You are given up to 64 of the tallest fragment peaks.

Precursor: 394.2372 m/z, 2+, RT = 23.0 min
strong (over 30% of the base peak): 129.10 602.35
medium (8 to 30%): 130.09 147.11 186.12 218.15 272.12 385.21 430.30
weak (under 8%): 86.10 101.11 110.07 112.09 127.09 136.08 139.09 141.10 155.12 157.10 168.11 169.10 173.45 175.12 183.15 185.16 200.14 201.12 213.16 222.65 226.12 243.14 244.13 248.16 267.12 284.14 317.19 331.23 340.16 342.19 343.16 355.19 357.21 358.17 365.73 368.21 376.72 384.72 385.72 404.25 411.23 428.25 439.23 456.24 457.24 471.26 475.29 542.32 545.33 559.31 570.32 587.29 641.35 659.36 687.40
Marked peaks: 147.11 -> y1 | 218.15 -> y2 | 331.23 -> y3 | 430.30 -> y4 | 545.33 -> y5 | 602.35 -> y6 | 365.73 -> y7(2+) | 186.12 -> b2 | 243.14 -> b3 | 358.17 -> b4 | 457.24 -> b5 | 570.32 -> b6 | 641.35 -> b7 | 129.10 -> y1-H2O | 130.09 -> y1-NH3 | 200.14 -> y2-H2O | 201.12 -> y2-NH3 | 357.21 -> y7-NH3(2+) | 168.11 -> b2-H2O | 169.10 -> b2-NH3 | 226.12 -> b3-NH3 | 340.16 -> b4-H2O | 439.23 -> b5-H2O | 542.32 -> a6 | 385.72 -> precursor-NH3(2+) | 185.16 -> int VL-CO | 213.16 -> int VL | 272.12 -> int GDV | 385.21 -> int GDVL | 86.10 -> imm L/I | 101.11 -> imm K
ID: GKGDVLAK - high, 99%
Modified residues: none
Chemical formula: C34H62N10O11
Mass error: -0.1 ppm
Matched intensity: 80%
Cleavages seen: 7 of 7

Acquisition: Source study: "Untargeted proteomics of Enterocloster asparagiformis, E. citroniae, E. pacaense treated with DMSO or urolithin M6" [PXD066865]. Sample details: material: cell lysate; treatment: vehicle (DMSO); time: 4 h. The protease here was trypsin. Acquisition was done on Orbitrap Fusion.